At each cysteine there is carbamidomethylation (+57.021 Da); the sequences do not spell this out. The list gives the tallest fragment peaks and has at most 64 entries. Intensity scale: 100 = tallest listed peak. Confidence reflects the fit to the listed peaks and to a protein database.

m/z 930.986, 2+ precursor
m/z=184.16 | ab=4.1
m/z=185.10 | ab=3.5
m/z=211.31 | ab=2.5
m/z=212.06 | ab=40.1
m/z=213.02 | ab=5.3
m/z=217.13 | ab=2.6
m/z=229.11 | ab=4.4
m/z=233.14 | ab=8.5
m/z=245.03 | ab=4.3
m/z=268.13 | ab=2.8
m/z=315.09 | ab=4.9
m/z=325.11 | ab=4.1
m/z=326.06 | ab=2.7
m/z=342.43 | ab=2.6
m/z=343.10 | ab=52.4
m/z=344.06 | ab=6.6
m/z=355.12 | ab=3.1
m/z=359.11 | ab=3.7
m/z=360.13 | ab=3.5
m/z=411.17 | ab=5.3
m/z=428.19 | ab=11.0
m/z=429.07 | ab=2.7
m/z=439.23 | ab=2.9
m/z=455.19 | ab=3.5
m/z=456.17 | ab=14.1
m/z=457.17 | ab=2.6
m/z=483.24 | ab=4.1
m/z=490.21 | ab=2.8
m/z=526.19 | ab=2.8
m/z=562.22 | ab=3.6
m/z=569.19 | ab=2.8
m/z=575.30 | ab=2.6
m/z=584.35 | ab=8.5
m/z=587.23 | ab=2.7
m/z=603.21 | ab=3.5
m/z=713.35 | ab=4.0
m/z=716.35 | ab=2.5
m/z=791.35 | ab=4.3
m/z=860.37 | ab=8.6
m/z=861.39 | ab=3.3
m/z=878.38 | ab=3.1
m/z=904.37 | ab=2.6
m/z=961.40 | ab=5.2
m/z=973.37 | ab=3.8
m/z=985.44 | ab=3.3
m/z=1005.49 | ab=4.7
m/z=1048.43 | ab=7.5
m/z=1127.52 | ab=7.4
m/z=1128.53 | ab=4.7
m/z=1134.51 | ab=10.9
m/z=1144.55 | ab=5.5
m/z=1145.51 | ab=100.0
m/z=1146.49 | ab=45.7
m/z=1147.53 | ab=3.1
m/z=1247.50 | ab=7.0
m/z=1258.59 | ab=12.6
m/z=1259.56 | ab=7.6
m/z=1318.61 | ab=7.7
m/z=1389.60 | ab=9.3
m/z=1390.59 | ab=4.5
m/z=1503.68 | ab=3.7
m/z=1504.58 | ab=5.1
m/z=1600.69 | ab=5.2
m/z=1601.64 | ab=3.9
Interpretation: LFPNMLPSTFETQSLK(+8)
Confidence: near certain
Chemical formula: C79[13C]6H133N17[15N]2O25S
Calculated monoisotopic mass: 1859.9583 Da
From protein: Mitochondrial proton/calcium exchanger protein (LETM1, O95202)
Precursor neutral mass: 1859.957 Da
Identified fragments:
- y10, 1145.51
- y10 iso1, 1146.49
- y11, 1258.59
- y12, 1389.60
- y7, 860.37
- a2, 233.14
- y5, 584.35
- y9, 1048.43
- y10-H2O, 1127.52
- y14, 1600.69
- y8, 961.40
- y12 iso1, 1390.59
- y4, 483.24
- y6, 713.35
- y14 iso1, 1601.64
- y13, 1503.68
- b5, 603.21
- b4-NH3, 455.19
- y7 iso1, 861.39
- y3, 355.12
- y2, 268.13
- a5, 575.30
- b6, 716.35

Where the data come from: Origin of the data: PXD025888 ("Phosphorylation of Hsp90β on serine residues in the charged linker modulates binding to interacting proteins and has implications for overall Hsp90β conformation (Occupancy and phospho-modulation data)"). Species of origin: Homo sapiens. For these measurements the instrument was Orbitrap Fusion. Fragment masses are of low resolution, good to about 0.5 m/z.